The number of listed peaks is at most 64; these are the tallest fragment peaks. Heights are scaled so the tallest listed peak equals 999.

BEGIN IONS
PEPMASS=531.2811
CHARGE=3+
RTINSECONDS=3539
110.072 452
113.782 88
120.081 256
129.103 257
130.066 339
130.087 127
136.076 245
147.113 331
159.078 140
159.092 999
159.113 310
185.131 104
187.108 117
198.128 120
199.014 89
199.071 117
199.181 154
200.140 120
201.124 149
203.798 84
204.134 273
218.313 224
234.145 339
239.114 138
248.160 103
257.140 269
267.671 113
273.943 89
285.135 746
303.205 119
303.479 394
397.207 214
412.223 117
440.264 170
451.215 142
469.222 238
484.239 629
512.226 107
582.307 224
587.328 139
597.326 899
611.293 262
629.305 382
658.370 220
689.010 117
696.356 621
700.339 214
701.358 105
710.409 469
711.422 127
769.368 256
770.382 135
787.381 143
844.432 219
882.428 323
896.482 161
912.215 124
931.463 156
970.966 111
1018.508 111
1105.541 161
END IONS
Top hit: HFPSINWLISYSK (0.99)
Molecular formula: C77H110N18O19
Mass error: +1.3 ppm
Bond coverage: 10 of 12
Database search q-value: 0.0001
Measured neutral mass: 1590.821 Da
Residues the ladder does not order: H1-F2, P3-S4
Marked peaks: 110.072 immonium H, 120.081 immonium F, 129.103 y(1)-H2O, 130.087 y(1)-NH3, 136.076 immonium Y, 147.113 y(1), 159.092 immonium W, 201.124 int SI, 234.145 y(2), 257.140 a(2), 285.135 b(2), 397.207 y(3), 412.223 int PSIN, 451.215 b(4)-H2O, 469.222 b(4), 484.239 y(4), 582.307 b(5), 597.326 y(5), 696.356 b(6), 710.409 y(6), 882.428 b(7), 896.482 y(7)

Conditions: The sample was sourced from Drosophila melanogaster. Digestion of the proteins employed trypsin. Fragmentation was carried out by HCD, with Q Exactive HF as the instrument.